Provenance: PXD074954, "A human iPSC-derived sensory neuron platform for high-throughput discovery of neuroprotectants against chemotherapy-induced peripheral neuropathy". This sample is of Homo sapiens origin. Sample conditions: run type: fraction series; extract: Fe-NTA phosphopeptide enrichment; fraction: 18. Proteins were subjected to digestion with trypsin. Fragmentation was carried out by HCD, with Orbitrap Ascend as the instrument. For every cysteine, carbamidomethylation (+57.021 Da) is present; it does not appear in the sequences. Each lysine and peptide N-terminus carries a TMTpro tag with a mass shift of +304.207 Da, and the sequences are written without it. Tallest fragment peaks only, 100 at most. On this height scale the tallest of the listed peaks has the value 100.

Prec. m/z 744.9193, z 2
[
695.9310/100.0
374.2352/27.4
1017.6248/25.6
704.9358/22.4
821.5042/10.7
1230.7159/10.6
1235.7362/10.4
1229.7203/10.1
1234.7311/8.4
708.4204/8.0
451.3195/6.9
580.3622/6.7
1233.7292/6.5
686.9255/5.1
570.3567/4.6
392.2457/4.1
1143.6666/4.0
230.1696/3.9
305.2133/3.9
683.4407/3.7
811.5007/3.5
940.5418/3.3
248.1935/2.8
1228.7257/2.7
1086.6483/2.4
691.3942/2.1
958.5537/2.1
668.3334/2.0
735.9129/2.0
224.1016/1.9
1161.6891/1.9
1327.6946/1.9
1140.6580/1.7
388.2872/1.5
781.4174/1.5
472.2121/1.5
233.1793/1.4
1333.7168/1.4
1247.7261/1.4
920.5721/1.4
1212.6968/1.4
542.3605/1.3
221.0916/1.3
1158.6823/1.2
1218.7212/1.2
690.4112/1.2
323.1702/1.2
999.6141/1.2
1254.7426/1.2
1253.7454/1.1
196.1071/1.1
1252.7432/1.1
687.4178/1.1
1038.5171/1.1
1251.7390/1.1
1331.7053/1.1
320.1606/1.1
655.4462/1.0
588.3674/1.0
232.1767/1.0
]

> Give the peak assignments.
451.3195 (y1 +K), 580.3622 (y2 +E), 708.4204 (y3 +Q), 821.5042 (y4 +L), 920.5721 (y5 +V), 1017.6248 (y6 +P), 472.2121 (b1 +S(ph)), 668.3334 (b3 +PV), 781.4174 (b4 +L), 1038.5171 (b6 +QE), 690.4112 (y3-H2O), 691.3942 (y3-NH3), 999.6141 (y6-H2O), 570.3567 (b3-H3PO4), 683.4407 (b4-H3PO4), 811.5007 (b5-H3PO4), 940.5418 (b6-H3PO4), 695.9310 (precursor-H3PO4²⁺), 735.9129 (precursor-H2O²⁺), 305.2133 (intact tag)

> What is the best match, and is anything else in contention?
- S(ph)PVLQEK (confidence 0.99)

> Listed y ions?
y1, y2, y3, y4, y5 and y6.